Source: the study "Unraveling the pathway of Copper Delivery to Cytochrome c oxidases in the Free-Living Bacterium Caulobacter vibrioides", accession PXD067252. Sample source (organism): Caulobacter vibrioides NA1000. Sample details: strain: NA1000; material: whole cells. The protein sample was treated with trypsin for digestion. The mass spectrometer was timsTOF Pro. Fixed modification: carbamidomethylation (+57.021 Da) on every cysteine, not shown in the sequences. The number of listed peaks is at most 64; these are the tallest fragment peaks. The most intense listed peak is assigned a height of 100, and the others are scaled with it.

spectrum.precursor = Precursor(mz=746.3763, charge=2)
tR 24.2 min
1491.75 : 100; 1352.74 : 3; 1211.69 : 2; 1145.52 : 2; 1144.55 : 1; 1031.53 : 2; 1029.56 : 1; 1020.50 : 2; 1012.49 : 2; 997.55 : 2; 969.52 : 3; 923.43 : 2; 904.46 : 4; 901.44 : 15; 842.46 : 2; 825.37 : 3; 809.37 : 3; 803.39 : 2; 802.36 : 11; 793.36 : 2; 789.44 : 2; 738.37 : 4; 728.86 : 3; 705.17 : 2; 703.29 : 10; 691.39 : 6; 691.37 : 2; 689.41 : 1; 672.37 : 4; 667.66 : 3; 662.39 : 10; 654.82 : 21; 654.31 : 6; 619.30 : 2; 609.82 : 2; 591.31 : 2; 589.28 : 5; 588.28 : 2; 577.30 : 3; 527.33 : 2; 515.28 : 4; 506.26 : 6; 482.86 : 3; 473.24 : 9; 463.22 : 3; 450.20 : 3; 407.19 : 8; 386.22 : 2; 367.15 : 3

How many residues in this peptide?
13 residues long.

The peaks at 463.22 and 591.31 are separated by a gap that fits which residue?
The gap equals 128.09 and corresponds to lysine (K), which has a residue mass of 128.09.

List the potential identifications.
LAYDKVVDDSNPR
Match probability: 0.99

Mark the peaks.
{"386.22": "y(3)", "407.19": "internal YDK", "463.22": "b(4)", "473.24": "y(4)", "506.26": "y(9)-H2O++", "515.28": "y(9)++", "588.28": "y(5)", "591.31": "b(5)", "654.31": "y(11)++", "672.37": "b(6)-H2O", "703.29": "y(6)", "789.44": "b(7)", "802.36": "y(7)", "901.44": "y(8)", "1012.49": "y(9)-NH3", "1144.55": "y(10)"}

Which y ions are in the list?
y3, y4, y5, y6, y7, y8, y9, y10 and y11.

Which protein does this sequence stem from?
TonB-dependent receptor (CCNA_00338, A0A0H3C5N1), residues 247 to 259.

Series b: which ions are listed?
b4, b5 and b7.